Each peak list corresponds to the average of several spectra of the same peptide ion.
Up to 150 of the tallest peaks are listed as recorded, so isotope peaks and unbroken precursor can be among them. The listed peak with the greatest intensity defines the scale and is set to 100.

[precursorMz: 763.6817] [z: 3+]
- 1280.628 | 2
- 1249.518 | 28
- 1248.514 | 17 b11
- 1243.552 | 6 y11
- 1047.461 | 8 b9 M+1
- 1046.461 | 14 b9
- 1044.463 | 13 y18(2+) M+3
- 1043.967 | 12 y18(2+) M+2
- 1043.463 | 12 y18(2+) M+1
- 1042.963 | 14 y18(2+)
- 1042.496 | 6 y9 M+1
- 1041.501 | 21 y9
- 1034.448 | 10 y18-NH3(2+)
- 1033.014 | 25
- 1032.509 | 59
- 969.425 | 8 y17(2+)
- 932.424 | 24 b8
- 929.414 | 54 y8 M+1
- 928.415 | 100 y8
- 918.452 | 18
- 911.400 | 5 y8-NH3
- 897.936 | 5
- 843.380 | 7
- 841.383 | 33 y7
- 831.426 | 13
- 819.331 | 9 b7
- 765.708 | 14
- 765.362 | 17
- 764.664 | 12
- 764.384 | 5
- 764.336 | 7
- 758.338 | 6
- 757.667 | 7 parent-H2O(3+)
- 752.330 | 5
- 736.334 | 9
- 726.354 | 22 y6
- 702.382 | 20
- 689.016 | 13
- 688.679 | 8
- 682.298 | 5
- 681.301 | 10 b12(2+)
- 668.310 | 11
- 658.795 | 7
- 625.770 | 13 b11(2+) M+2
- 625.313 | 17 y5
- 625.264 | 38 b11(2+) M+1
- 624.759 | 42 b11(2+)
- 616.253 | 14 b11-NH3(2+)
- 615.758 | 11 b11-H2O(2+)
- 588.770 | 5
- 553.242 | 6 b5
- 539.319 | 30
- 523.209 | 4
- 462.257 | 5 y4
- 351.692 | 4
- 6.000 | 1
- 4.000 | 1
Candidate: GFFSNHELNSDISDTYSDLK (almost certain, 99%)
Mods: none | Chemical formula: C100H145N25O37 | Calculated monoisotopic mass: 2288.0233 Da | Matched intensity: 62% | Residues whose order the peaks leave open: G1-F2, S4-N5, H6-E7, S10-D11, S17-K20

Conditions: Sample origin: Zea mays. Fragment ions were generated by CID.